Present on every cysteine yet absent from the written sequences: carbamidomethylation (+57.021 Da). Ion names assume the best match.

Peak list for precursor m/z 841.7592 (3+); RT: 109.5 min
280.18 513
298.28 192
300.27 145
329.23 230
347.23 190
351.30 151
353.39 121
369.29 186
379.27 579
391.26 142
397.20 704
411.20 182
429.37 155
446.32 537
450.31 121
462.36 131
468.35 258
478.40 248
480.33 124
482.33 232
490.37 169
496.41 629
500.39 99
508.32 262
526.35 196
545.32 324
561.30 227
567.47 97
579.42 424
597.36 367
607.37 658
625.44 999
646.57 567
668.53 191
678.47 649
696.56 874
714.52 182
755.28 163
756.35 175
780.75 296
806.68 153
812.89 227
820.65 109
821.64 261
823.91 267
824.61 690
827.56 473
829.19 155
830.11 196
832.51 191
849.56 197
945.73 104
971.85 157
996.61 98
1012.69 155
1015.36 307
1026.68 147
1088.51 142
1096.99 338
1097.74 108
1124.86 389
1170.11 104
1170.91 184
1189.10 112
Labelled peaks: 391.26 = y3 +DEK, 849.56 = y7, 1012.69 = y8 +Y, 971.85 = y16(2+), 1015.36 = y17(2+) +S, 1096.99 = y18(2+) +Y, 1170.11 = y19(2+) +F, 812.89 = y20(3+) +P, 756.35 = b13(2+), 1124.86 = b19(2+), 1189.10 = b20(2+) +E, 832.51 = b7 or y7-NH3
Candidates, best first:
* SPFYSHLITLTNHYPFTLDEK | medium

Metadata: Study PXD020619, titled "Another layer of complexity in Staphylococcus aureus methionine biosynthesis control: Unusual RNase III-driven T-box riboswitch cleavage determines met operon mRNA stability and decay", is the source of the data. Species: Staphylococcus aureus subsp. aureus str. Newman. Sample details: strain: Newman; material: cells; medium: chemically defined medium without methionine; treatment: methionine addition after methionine deprivation; dose: 10 mM methionine; time: 60 min after methionine addition; method: Orbitrap Elite, label-free. Peptides were produced with trypsin as the protease. Fragmentation was done with CID. Fragment tolerance: 0.5 m/z.